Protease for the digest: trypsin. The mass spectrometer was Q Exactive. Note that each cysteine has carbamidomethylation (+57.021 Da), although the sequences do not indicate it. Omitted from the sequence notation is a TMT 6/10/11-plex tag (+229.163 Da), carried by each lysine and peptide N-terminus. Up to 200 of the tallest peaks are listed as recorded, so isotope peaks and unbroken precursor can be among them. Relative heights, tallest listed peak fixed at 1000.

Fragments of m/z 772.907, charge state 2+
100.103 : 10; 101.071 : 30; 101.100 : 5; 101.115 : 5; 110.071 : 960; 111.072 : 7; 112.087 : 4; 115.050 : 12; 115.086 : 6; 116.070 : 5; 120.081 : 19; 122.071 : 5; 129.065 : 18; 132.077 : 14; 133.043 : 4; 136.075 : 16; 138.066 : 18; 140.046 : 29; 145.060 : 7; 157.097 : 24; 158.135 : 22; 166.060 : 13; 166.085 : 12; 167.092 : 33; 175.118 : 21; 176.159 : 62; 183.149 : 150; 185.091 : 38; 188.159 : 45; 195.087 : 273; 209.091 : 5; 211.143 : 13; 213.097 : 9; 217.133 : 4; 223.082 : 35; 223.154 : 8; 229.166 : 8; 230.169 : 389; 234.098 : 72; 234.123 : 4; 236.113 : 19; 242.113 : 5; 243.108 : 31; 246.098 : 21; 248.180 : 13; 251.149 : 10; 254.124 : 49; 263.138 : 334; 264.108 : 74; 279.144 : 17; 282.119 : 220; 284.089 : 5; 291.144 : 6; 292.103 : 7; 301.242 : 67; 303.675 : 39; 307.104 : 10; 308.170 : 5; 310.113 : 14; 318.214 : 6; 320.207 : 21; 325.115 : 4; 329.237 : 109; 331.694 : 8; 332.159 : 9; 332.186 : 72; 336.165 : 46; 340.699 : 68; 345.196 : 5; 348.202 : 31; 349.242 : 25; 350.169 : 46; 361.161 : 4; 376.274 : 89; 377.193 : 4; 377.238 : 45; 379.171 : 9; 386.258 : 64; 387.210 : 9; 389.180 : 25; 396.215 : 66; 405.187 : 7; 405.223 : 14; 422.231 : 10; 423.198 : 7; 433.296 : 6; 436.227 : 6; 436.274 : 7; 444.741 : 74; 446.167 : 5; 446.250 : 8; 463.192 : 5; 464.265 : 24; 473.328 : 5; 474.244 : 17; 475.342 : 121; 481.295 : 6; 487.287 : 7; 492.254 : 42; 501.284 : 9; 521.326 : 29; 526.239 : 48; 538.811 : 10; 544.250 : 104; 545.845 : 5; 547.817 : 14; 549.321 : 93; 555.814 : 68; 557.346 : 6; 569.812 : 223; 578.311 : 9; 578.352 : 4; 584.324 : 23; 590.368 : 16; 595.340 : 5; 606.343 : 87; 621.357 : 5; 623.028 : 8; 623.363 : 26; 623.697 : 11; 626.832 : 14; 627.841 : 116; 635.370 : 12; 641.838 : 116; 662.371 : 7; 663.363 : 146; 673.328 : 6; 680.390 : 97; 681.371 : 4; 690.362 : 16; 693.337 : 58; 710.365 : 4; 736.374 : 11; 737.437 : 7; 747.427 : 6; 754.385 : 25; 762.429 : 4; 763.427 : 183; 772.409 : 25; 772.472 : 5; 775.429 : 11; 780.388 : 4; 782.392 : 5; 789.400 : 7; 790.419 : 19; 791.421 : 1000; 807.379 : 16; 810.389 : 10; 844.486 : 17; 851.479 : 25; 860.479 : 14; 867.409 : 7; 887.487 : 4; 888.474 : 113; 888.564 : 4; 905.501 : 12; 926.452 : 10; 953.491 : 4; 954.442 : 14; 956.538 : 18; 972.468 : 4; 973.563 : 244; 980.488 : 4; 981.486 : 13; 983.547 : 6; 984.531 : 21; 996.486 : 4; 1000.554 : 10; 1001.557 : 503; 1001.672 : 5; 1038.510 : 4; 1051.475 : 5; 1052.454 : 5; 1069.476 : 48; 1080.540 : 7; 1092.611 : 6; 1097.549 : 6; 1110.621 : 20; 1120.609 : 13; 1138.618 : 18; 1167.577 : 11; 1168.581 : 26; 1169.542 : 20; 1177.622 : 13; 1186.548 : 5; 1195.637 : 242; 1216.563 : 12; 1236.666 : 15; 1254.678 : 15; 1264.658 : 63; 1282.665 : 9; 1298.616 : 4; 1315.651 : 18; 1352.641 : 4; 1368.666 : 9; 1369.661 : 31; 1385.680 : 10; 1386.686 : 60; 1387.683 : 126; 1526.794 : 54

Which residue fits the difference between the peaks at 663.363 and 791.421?
Gap 128.058: glutamine (Q), residue mass 128.059.

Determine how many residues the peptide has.
13 amino acid residues.

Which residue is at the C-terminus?
F, phenylalanine.

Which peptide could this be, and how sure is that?
VGYGGQPIHGSPF, confident, 99%

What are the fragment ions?
| m/z | ion |
|---|---|
| 101.071 | Imm-Q |
| 110.071 | Imm-H |
| 115.050 | int GG |
| 120.081 | Imm-F |
| 136.075 | Imm-Y |
| 145.060 | int GS |
| 157.097 | int SP-28 |
| 166.085 | y1 |
| 167.092 | int HG-28 |
| 183.149 | int PI-28 |
| 185.091 | int SP |
| 195.087 | int HG |
| 211.143 | int PI |
| 223.154 | int IH-28 |
| 230.169 | intact tag |
| 242.113 | int GSP |
| 243.108 | int GGQ |
| 251.149 | int IH |
| 263.138 | y2 |
| 264.108 | int HGS-18 |
| 282.119 | int HGS |
| 301.242 | a1 |
| 308.170 | int IHG |
| 329.237 | b1 |
| 332.159 | y3-18 |
| 348.202 | int PIH |
| 350.169 | y3 |
| 379.171 | int HGSP |
| 386.258 | b2 |
| 389.180 | y4-18 |
| 405.223 | int PIHG |
| 492.254 | int PIHGS |
| 521.326 | a3 |
| 526.239 | y5-18 |
| 544.250 | y5 |
| 549.321 | b3 |
| 569.812 | b9^2 |
| 578.352 | a4 |
| 606.343 | b4 |
| 635.370 | a5 |
| 641.838 | b11^2 |
| 663.363 | b5 |
| 690.362 | b12^2 |
| 736.374 | y7-18 |
| 754.385 | y7 |
| 763.427 | a6 |
| 791.421 | b6 |
| 860.479 | a7 |
| 888.474 | b7 |
| 973.563 | a8 |
| 983.547 | b8-18 |
| 984.531 | b8-17 |
| 996.486 | y10 |
| 1001.557 | b8 |
| 1110.621 | a9 |
| 1120.609 | b9-18 |
| 1138.618 | b9 |
| 1177.622 | b10-18 |
| 1195.637 | b10 |
| 1216.563 | y12 |
| 1254.678 | a11 |
| 1264.658 | b11-18 |
| 1282.665 | b11 |

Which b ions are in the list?
b1, b2, b3, b4, b5, b6, b7, b8, b9, b10, b11 and b12.

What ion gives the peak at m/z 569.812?
The peak at m/z 569.812 comes from b9^2, that is, the first 9 residues (VGYGGQPIH), charge 2+.

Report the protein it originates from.
Calponin-homology (CH) domain-containing protein (NEMVEDRAFT_v1g239614, A7RNL3), residues 884 to 896.

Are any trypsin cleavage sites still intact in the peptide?
No missed sites.